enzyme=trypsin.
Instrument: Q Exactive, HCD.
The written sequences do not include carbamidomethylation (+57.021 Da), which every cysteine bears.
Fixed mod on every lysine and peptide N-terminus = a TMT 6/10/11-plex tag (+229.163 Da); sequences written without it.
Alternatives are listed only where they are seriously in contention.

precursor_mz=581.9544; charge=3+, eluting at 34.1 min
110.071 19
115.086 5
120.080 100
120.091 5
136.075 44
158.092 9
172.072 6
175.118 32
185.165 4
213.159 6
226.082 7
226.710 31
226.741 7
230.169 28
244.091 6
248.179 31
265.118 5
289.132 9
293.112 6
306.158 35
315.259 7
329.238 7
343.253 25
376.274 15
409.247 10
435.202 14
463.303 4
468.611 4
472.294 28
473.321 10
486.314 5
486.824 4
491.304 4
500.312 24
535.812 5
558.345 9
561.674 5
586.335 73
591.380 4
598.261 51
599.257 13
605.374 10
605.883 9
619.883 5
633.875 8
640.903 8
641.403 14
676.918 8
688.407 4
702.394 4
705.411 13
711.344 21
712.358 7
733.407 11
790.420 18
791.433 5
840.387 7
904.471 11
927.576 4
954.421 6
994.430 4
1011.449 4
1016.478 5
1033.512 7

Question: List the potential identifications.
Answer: LENFGNELYEMR
Confidence: almost certain

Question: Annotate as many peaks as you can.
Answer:
ion	m/z
F immonium	120.08
Y immonium	136.08
y(1)-NH3	158.09
internal GN	172.07
y(1)	175.12
internal EN-H2O	226.08
tag ion	230.17
internal EN	244.09
internal YE-CO	265.12
y(2)-NH3	289.13
internal YE	293.11
y(2)	306.16
a(1)	315.26
b(1)	343.25
y(3)	435.20
b(2)	472.29
a(3)	558.35
b(3)	586.34
y(4)	598.26
y(4) isotope	599.26
a(4)	705.41
y(5)	711.34
y(5) isotope	712.36
b(4)	733.41
b(5)	790.42
b(5) isotope	791.43
y(6)	840.39
b(6)	904.47
y(7)	954.42
y(8)-NH3	994.43
y(8)	1011.45
b(7)-NH3	1016.48
b(7)	1033.51

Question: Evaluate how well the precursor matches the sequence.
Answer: The calculated value is m/z 581.9573, and the resulting error is -5.0 ppm.

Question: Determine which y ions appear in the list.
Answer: y1, y2, y3, y4, y5, y6, y7 and y8.

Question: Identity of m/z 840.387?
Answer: What appears at m/z 840.387 is y(6), namely the last 6 residues (ELYEMR), charge 1+.

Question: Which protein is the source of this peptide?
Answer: Carotenoid 9,10(9',10')-cleavage dioxygenase 1 (CCD1, O65572), residues 370 to 381; the same sequence is also encoded elsewhere (other genes: 2).